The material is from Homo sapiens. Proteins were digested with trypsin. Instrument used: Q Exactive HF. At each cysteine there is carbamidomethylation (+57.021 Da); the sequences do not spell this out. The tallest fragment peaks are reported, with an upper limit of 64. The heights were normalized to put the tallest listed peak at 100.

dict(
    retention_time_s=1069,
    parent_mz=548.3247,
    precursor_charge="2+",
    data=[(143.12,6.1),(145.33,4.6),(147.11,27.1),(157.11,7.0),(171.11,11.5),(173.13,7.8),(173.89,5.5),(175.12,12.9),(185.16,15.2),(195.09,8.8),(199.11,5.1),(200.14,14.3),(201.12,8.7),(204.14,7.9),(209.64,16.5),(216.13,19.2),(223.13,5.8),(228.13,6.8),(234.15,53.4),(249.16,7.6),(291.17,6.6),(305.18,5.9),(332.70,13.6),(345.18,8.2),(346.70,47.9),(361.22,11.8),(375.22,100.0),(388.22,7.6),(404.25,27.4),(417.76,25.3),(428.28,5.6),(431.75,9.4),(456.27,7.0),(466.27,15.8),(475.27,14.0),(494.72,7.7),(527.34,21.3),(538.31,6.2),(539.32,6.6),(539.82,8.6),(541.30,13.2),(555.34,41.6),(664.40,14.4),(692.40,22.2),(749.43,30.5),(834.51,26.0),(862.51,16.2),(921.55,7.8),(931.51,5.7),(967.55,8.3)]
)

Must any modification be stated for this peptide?
No modification to report.

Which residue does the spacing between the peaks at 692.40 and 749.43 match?
The interval measures 57.03 and matches glycine (G), residue mass 57.02.

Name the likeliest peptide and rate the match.
RLWVHGLSK
Posterior probability: 99%

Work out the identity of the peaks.
147.11 = y1 | 234.15 = y2 | 404.25 = y4 | 541.30 = y5 | 456.27 = b3 | 555.34 = b4 | 692.40 = b5 | 346.70 = b5 2+ | 749.43 = b6 | 375.22 = b6 2+ | 862.51 = b7 | 431.75 = b7 2+ | 475.27 = b8 2+ | 216.13 = y2-H2O | 921.55 = y8-H2O | 538.31 = b4-NH3 | 466.27 = b8-H2O 2+ | 428.28 = a3 | 527.34 = a4 | 834.51 = a7 | 539.32 = parent-H2O 2+ | 539.82 = parent-NH3 2+ | 143.12 = internal-GL-CO | 171.11 = internal-GL | 173.13 = internal-LS-CO | 195.09 = internal-HG | 201.12 = internal-LS

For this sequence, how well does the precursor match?
theoretical_mz=548.3247; error=0.0 ppm.